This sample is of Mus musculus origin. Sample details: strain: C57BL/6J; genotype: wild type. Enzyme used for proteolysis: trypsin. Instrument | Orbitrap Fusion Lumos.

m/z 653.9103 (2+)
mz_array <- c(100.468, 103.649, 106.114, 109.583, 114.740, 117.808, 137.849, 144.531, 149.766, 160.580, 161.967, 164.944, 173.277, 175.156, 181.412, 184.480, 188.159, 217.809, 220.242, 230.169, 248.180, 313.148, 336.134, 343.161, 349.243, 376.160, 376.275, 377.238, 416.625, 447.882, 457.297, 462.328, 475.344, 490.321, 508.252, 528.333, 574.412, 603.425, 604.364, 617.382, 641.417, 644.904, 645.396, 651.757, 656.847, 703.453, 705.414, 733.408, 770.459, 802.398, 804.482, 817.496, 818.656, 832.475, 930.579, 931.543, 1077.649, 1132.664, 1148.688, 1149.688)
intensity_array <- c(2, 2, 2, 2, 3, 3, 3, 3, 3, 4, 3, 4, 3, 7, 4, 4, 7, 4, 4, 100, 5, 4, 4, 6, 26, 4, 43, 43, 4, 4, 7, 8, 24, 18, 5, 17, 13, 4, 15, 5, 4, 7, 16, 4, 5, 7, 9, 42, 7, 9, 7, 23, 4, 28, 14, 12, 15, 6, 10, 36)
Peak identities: y1 +K(tmt) (376.275) | y2 +V (475.344) | y3 +V (574.412) | y4 +E (703.453) | y5 +N (817.496) | y6 +I (930.579) | b1 +(tmt)-F (377.238) | b2 +I (490.321) | b3 +N (604.364) | b4 +E (733.408) | b5 +V (832.475) | b6 +V (931.543) | a1 (349.243) | a2 (462.328) | a4 (705.414) | a5 (804.482) | precursor-H2O^2 (644.904) | precursor-NH3^2 (645.396) | internal NEV (343.161) | whole tag (230.169)
Peptide: (tmt)-FINEVVK(tmt) - confident, 99%
Mods: a TMT 6/10/11-plex tag on the N-terminus and a TMT 6/10/11-plex tag on K7
Calculated monoisotopic mass: 1305.8062 Da
Matched intensity: 67%
Bonds covered: 6 of 6
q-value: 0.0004
Organism: Mus musculus
Neutral mass: 1305.806 Da